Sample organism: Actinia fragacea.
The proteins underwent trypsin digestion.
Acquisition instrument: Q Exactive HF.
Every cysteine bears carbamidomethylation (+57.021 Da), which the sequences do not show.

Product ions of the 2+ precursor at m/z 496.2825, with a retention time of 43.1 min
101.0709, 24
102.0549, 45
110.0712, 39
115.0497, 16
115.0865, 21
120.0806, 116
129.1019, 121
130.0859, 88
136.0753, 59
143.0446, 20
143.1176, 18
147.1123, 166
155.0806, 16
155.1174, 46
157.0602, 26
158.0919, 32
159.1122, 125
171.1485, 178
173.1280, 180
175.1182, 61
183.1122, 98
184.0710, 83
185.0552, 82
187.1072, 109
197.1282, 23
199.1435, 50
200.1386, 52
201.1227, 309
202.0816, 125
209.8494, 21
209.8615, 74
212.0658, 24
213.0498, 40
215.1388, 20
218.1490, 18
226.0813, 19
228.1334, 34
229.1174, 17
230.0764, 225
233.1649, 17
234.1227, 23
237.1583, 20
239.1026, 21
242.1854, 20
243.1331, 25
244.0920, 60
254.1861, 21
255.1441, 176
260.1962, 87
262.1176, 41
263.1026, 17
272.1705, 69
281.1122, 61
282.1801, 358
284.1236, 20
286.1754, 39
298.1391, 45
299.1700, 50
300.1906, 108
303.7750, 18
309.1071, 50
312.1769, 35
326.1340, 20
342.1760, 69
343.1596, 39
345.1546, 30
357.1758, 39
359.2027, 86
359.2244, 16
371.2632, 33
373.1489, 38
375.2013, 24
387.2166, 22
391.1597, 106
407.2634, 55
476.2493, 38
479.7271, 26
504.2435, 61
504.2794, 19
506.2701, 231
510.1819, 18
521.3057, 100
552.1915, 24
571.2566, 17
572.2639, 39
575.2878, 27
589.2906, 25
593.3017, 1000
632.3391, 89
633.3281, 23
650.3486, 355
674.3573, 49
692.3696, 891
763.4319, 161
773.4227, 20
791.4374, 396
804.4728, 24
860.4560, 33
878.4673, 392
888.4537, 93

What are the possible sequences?
LSVVSFSPR
Posterior probability: 0.99
Other candidates: nothing close

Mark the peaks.
F immonium at 120.0806; y1-NH3 at 158.0919; int SV-CO at 159.1122; int VV-CO at 171.1485; a2 at 173.1280; y1 at 175.1182; b2-H2O at 183.1122; int SV at 187.1072; int VV at 199.1435; b2 at 201.1227; y2-NH3 at 255.1441; y2 at 272.1705; b3-H2O at 282.1801; int SVV at 286.1754; b3 at 300.1906; y3-NH3 at 342.1760; y3 at 359.2027; y7-H2O 2+ at 387.2166; y4 at 506.2701; y5-H2O at 575.2878; y5 at 593.3017; y6-H2O at 674.3573; y6 at 692.3696; y7-H2O at 773.4227; y7 at 791.4374; y8-H2O at 860.4560; y8 at 878.4673